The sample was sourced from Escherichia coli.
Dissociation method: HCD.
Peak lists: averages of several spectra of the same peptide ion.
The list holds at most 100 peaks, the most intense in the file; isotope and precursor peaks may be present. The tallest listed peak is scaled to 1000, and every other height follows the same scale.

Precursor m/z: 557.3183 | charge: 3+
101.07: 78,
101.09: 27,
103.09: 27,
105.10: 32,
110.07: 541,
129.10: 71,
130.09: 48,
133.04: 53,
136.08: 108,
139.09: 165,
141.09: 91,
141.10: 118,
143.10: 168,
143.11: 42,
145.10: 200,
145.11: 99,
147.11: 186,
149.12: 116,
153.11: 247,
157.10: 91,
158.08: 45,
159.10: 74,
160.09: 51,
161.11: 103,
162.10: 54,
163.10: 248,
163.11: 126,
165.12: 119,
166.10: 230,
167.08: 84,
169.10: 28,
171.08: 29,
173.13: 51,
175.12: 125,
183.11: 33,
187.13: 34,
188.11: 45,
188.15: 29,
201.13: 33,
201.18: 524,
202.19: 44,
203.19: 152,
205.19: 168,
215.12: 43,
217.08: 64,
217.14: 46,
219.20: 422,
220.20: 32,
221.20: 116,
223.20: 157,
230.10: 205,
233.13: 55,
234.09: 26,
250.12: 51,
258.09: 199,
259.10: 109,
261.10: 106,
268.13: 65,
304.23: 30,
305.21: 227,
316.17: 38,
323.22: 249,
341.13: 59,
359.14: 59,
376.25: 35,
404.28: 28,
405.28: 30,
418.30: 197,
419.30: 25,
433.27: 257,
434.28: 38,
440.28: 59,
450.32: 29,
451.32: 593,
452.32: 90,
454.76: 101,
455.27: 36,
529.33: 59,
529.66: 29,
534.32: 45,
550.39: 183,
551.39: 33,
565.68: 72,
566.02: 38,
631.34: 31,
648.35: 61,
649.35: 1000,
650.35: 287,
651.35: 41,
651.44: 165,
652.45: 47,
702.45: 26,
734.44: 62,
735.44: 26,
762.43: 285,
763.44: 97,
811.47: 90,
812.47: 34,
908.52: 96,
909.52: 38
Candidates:
* [iTRAQ8plex]-QTDIPC[Carbamidomethyl]TVK[iTRAQ8plex] - 99%
Modified residues: an iTRAQ 8-plex tag on the N-terminus, carbamidomethylation on C6 and an iTRAQ 8-plex tag on K9; Formula: C58[13C]14H124N18[15N]2O22S; Calculated mass: 1668.9330 Da; Share of listed intensity explained: 36%; Cleavages seen: 8 of 8; Protein: tRNA-specific 2-thiouridylase MnmA (mnmA, P25745); Species: Escherichia coli
Peak labels:
- y1 +K[iTRAQ8plex], 451.32
- y2 +V, 550.39
- y3 +T, 651.44
- y4 +C[Carbamidomethyl], 811.47
- y5 +P, 908.52
- y5^2, 454.76
- b1 +[iTRAQ8plex]-Q, 433.27
- b2 +T, 534.32
- b3 +D, 649.35
- b4 +I, 762.43
- b3-18, 631.34
- a1, 405.28
- a4, 734.44
- internal PC[Carbamidomethyl]T-18, 341.13
- internal PC[Carbamidomethyl]T, 359.14
- Imm-Q, 101.07
- Imm-C(cam), 133.04
- intact tag, 305.21
- b1 iso1, 434.28
- y1 iso1, 452.32
- y5^2 iso1, 455.27
- y2 iso1, 551.39
- b3 iso1, 650.35
- b3 iso2, 651.35
- y3 iso1, 652.45
- a4 iso1, 735.44
- b4 iso1, 763.44
- y4 iso1, 812.47
- y5 iso1, 909.52